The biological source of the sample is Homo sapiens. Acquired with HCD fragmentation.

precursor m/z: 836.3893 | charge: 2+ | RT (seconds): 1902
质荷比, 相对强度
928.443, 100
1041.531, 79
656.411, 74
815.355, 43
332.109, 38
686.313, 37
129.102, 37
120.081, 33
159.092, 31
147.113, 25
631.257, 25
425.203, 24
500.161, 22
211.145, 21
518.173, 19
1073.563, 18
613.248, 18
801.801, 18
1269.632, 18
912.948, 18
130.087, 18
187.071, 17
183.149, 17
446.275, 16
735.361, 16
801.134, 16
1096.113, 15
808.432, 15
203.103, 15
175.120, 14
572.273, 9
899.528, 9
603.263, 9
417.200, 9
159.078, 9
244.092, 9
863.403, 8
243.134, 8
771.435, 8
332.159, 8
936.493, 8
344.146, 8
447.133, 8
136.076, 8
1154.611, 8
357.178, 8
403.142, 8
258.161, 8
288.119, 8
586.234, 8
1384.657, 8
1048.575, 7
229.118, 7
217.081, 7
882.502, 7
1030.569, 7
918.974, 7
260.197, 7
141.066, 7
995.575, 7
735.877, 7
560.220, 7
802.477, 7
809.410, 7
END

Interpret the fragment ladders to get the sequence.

The precursor sits at m/z 836.3893 with charge 2+, so the neutral mass is 1670.764 Da.

y ions, from the C-terminus, starting at water plus a proton (19.018):
y1 147.113: +128.095 = K
y3 425.203: +278.090 = perhaps D + Y, or F + M, or M + M(+15.99) (order unknown)
y4 572.273: +147.070 = F
y5 686.313: +114.040 = N
y6 815.355: +129.042 = E
y7 928.443: +113.088 = L/I
y8 1041.531: +113.088 = L/I
y9 1154.611: +113.080 = L/I
y10 1269.632: +115.021 = D
y11 1384.657: +115.025 = D
Final y -> MH+: 287.11 = perhaps T + W (order unknown)

b series | from N-terminus | start H+ (1.007):
b? 187.071: +186.064 = perhaps W, or A + D, or E + G (order unknown)
b? 288.119: +101.048 = T
b? 403.142: +115.023 = D
b? 518.173: +115.031 = D
b? 631.257: +113.084 = L/I

So far the sequence reads [186.064 Da]TDDLLLENF[278.090 Da]K, with masses in place of the unread parts. I and L are not distinguished.

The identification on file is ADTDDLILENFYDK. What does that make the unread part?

186.064: AD, 186.064 by calculation
278.090: YD, 278.090 by calculation
Peptide mass: 1670.768 Da (calculated).

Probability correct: 99%
What each peak is:
  147.11 y1+
  425.20 y3+
  572.27 y4+
  686.31 y5+
  815.36 y6+
  928.44 y7+
  1041.53 y8+
  1154.61 y9+
  1269.63 y10+
  1384.66 y11+
  187.07 b2+
  288.12 b3+
  403.14 b4+
  518.17 b5+
  631.26 b6+
  129.10 y1-H2O+
  130.09 y1-NH3+
  500.16 b5-H2O+
  613.25 b6-H2O+
  159.08 a2+
  603.26 a6+
  217.08 internal DT
  229.12 internal DL
  243.13 internal LE
  244.09 internal EN
  332.11 internal DTD
  344.15 internal DDL
  357.18 internal LEN
  447.13 internal DTDD
  120.08 immonium F
  136.08 immonium Y